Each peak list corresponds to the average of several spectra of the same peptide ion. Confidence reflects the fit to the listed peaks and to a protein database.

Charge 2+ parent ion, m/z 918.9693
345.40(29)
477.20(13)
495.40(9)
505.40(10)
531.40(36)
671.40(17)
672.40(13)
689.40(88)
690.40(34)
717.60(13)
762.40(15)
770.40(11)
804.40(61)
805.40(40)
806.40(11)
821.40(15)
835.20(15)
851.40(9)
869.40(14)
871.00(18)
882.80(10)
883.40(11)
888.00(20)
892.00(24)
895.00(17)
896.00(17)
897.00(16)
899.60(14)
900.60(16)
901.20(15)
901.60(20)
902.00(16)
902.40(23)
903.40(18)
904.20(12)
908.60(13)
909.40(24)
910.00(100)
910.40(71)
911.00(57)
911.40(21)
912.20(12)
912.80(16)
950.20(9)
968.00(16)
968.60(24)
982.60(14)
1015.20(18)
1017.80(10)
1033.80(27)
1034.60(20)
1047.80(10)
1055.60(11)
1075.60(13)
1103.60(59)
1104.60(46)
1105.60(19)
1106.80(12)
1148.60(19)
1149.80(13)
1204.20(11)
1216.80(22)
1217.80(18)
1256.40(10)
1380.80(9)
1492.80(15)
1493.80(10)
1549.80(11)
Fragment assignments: 345.40 y3 +GLR, 531.40 y5 +GE, 689.40 y7 +GT, 804.40 y8 +D, 1103.60 y10 +WI, 1216.80 y11 +I, 1033.80 b8, 1148.60 b9 +D, 1492.80 b13, 1549.80 b14 +G, 671.40 y7-H2O, 899.60 y9-H2O, 900.60 y9-NH3, 902.40 b7-H2O, 910.00 prec-H2O++, 690.40 y7 isotope, 805.40 y8 isotope, 1104.60 y10 isotope, 1217.80 y11 isotope, 1493.80 b13 isotope
Putative peptide: VQVMYIWIDGTGEGLR
Assignment confidence: 99%
Chemical formula: C83H129N21O24S | Monoisotopic mass: 1835.9240 Da

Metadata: The biological material was derived from Danio rerio. These are CID spectra. MS2 resolution: low (0.5 m/z tolerance).